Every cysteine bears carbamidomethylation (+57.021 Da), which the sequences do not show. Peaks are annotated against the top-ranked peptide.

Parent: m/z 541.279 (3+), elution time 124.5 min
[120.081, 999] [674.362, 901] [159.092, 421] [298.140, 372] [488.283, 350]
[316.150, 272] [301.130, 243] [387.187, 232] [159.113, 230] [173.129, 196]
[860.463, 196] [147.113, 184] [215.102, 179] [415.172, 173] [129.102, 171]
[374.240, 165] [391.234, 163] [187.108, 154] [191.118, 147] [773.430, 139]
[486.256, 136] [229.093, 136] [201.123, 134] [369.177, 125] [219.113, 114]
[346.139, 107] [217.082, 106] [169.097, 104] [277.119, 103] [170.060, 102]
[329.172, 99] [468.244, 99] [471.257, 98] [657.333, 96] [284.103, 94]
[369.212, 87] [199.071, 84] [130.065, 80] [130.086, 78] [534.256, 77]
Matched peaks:
120.081  F immonium
129.102  y_1-H2O
130.086  y_1-NH3
147.113  y_1
159.092  W immonium
173.129  internal TV-CO
187.108  a_2
191.118  internal AF-CO
199.071  internal DT-H2O
201.123  internal TV
215.102  b_2
217.082  internal DT
219.113  internal AF
229.093  internal NN
277.119  internal FE
298.140  b_3-H2O
301.130  internal WN
316.150  b_3
329.172  y_5-NH3^2
374.240  y_3
387.187  internal DTVA
415.172  internal WNN
468.244  b_5-H2O
471.257  y_4-NH3
486.256  b_5
488.283  y_4
657.333  y_5-NH3
674.362  y_5
773.430  y_6
860.463  y_7
Leading candidate: VDTVAFESVWNNIK - 0.98
Chemical formula: C74H112N18O23
Theoretical neutral mass: 1620.8148 Da
Share of listed intensity explained: 85%
Species: Dicentrarchus labrax
Measured neutral mass: 1620.815 Da

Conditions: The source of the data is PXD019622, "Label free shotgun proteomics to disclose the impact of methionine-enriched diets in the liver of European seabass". Sample species: Dicentrarchus labrax. Enzyme: trypsin. Instrument: Q Exactive.